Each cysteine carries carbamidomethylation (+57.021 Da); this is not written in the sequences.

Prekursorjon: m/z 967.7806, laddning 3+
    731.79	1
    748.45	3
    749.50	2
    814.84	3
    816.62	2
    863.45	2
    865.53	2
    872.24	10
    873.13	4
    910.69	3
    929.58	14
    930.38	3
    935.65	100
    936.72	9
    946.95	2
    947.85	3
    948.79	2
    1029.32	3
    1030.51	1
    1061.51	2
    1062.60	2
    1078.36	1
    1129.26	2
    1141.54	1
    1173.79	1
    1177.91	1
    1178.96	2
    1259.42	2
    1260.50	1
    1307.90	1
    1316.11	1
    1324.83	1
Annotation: 872.24 = b24^3, 929.58 = y18-H2O^2 or b17^2
Plausible peptides:
1. [+42.0106]-MILEERPDGQGTGEESSRPQDDGSIR (60%)
Observed mass: 2900.320 Da

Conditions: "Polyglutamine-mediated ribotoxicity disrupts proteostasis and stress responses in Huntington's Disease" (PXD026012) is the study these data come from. The study's record names Homo sapiens and Mus musculus. Conditions of this sample: method: CID, ion trap MS/MS peak list (MaxQuant). Digestion of the proteins employed trypsin. Fragments were measured at unit resolution, so match them within 0.5 m/z.